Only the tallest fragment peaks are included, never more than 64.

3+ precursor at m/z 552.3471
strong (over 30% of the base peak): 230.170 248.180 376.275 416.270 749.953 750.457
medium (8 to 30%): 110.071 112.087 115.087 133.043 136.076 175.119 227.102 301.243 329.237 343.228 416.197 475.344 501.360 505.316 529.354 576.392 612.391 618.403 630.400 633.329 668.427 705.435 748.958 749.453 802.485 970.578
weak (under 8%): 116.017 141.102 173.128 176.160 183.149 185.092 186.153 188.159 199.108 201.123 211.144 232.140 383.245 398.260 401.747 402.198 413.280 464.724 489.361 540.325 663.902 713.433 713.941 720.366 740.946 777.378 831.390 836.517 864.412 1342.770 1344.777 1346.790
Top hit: [+229.1629]-VSIRPAPETVK[+229.1629] (prob. 99%)
Modified residues: a TMT 6/10/11-plex tag on the N-terminus and a TMT 6/10/11-plex tag on K11 | Species: Bos taurus
Interpreted peaks:
  230.170 whole tag
  416.270 b2
  376.275 y1
  529.354 b3
  329.237 b1
  668.427 b4-NH3
  802.485 y5
  576.392 y3
  112.087 immonium R-NH3
  301.243 a1
  343.228 b4^2+
  475.344 y2
  501.360 a3
  970.578 y7
  705.435 y4
  836.517 b6-NH3
  401.747 y5^2+
  540.325 b8^2+
  663.902 y10^2+
  383.245 b5-NH3^2+
  398.260 b2-H2O

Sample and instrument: This one is from Bos taurus. Recorded for this sample: strain: Holstein; material: blood plasma. Proteins were digested with trypsin. Spectra were acquired on Q Exactive Plus.